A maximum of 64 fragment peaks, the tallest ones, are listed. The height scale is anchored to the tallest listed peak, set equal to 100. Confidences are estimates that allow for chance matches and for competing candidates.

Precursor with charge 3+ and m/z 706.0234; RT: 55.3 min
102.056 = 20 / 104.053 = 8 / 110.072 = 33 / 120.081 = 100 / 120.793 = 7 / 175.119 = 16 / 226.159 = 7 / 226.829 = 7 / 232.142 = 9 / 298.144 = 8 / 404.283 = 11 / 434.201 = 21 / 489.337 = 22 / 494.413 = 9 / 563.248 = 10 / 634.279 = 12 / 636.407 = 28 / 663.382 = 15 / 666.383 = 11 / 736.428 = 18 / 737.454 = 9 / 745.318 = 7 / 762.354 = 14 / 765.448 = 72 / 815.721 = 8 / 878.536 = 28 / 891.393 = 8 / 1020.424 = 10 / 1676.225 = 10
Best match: [+304.2071]-LAFELFAEEQAEGSDR (0.99)
Modifications: a TMTpro tag on the N-terminus | Mass error: +1.8 ppm | Explained intensity: 68% | From protein: Lysophospholipid acyltransferase LPCAT4 (Lpcat4, Q6NVG1) | Location: 411-426 | Taxon: Mus musculus | Observed mass: 2115.048 Da | Residues whose order the peaks leave open: L1-A2, F6-A7, E9-Q10, G13-D15
Peak labels:
- 102.056: immonium E
- 120.081: immonium F
- 175.119: y1
- 434.201: y4
- 489.337: b2
- 563.248: y5
- 634.279: y6
- 636.407: b3
- 737.454: a4
- 745.318: y7-NH3
- 765.448: b4
- 878.536: b5
- 891.393: y8
- 1020.424: y9

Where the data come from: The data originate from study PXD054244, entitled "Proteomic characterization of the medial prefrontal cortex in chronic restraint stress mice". Taxonomy: Mus musculus. Proteins were cut into peptides with trypsin. Run on Orbitrap Fusion Lumos.